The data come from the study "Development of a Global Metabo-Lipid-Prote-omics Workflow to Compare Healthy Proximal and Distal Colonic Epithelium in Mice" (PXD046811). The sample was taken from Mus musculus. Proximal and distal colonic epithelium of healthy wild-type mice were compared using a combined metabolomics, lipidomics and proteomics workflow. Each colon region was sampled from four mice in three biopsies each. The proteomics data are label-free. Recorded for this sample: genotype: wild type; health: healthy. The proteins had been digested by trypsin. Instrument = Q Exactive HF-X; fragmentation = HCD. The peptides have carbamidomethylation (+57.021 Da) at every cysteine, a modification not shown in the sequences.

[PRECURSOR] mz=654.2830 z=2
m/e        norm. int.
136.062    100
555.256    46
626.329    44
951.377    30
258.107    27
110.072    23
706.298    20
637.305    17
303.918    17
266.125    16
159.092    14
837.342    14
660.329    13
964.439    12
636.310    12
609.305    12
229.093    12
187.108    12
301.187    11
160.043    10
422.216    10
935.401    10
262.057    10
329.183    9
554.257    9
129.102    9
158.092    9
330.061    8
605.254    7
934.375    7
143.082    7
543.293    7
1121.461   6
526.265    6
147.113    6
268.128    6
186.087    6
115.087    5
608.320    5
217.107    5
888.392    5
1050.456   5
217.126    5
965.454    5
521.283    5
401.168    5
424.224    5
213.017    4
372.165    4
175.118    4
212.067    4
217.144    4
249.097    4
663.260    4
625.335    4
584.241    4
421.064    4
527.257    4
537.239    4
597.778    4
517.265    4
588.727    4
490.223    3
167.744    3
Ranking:
* AADVNMTDEEGR [0.99]
Modified residues: none | Mass error: +4.2 ppm | Share of listed intensity explained: 20% | Bonds covered: 8 of 11 | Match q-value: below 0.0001 | Source protein: Acyl-CoA-binding domain-containing protein 6 (Acbd6, Q9D061) | Location: 182-193 | Observed mass: 1306.551 Da | Residues the ladder does not order: E9-G11
Peak identities: 115.087 a2; 143.082 b2; 158.092 y1-NH3; 175.118 y1; 258.107 b3; 490.223 y4; 584.241 b6-H2O; 605.254 y5; 706.298 y6; 837.342 y7; 934.375 y8-NH3; 951.377 y8; 1050.456 y9